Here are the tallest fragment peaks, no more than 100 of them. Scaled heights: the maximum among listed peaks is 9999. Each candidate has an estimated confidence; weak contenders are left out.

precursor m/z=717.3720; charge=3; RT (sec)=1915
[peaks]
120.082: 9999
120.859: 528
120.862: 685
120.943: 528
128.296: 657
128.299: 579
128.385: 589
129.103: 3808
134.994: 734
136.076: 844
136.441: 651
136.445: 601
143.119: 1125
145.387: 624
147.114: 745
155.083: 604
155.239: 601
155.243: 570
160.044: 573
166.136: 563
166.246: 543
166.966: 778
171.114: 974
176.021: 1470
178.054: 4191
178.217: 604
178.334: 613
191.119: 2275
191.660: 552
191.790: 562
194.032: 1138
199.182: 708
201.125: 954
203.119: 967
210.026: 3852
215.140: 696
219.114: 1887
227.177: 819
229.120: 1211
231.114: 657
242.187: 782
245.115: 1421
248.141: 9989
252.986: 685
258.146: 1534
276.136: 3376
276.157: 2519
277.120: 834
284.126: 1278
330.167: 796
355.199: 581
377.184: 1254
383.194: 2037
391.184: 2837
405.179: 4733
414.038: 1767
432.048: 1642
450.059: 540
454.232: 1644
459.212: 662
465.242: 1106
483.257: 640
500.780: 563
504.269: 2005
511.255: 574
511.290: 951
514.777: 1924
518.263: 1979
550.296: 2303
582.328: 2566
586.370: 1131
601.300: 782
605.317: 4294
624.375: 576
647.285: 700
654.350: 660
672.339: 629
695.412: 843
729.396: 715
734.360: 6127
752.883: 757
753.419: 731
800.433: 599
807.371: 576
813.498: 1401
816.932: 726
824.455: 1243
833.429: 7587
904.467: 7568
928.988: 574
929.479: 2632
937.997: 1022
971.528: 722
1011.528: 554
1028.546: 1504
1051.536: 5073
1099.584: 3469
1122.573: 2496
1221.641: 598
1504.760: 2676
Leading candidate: [Carbamidomethyl]-AFELKPGEVAFAVETLDEK, more likely than not
Observed mass: 2149.094 Da
Fragment matches: {"imm. F": 120.082, "y1-H2O": 129.103, "internal VA-CO": 143.119, "y1": 147.114, "internal PG": 155.083, "internal VA": 171.114, "internal AF-CO": 191.119, "internal EV-CO": 201.125, "internal TL": 215.140, "internal AF": 219.114, "internal EV": 229.120, "internal LK": 242.187, "a2": 248.141, "y2-H2O": 258.146, "b2": 276.136, "y2": 276.157, "internal FE": 277.120, "internal PGE": 284.126, "internal VET": 330.167, "a3": 377.184, "internal PGEV": 383.194, "y3": 391.184, "b3": 405.179, "internal PGEVA": 454.232, "internal ETLD": 459.212, "b8^2": 465.242, "y4": 504.269, "b9^2": 514.777, "b4": 518.263, "b10^2": 550.296, "internal PGEVAF": 601.300, "y5": 605.317, "y6": 734.360, "y14^2": 752.883, "b7": 800.433, "y15^2": 816.932, "y7": 833.429, "y8": 904.467, "b17-H2O^2": 928.988, "b8": 929.479, "y18^2": 1011.528, "b9": 1028.546, "y9": 1051.536, "b10": 1099.584, "y10": 1122.573, "y11": 1221.641, "y14": 1504.760}

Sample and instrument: Taxonomy: Candidatus Kuenenia stuttgartensis. French press lysis, SEC (Superdex 200, 100 mM ammonium bicarbonate), GAPDH internal standard, DTT/IAA, trypsin digestion, C18 desalting, nano-LC-MS/MS on Orbitrap Fusion, 60 min gradient. Sample conditions: run type: fraction series; strain: CSTR1; material: cell extract; extract: size exclusion fraction F3 (0.5 mL); fraction: F3. Digestion of the proteins employed trypsin. Setup: Orbitrap Fusion, HCD.